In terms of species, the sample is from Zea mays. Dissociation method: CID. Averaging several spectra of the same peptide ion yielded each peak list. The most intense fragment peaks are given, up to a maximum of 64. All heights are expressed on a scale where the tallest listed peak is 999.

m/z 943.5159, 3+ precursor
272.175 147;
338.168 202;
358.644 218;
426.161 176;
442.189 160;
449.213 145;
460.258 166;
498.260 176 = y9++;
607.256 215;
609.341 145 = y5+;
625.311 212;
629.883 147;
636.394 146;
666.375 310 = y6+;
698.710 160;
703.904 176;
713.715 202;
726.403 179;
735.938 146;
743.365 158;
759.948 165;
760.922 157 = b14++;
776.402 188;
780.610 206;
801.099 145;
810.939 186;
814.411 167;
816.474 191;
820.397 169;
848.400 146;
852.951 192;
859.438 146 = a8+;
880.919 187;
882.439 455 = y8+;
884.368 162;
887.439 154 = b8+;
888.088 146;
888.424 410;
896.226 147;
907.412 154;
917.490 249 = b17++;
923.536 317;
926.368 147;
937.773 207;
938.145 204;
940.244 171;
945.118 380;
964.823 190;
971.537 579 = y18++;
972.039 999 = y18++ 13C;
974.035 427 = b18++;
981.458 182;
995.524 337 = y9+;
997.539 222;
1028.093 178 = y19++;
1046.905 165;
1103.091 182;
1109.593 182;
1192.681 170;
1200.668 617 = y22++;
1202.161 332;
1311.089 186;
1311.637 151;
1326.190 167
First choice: GEELPTFIPPKPTLEALIESGYSLVK, fairly high
Mods: none
Elemental formula: C132H210N28O40
Calculated mass: 2827.5259 Da
Bonds covered: 8 of 25
Stretches of unproven order: G1-L4, P5-F7, P9-L14, E15-L17, E19-S20, Y22-K26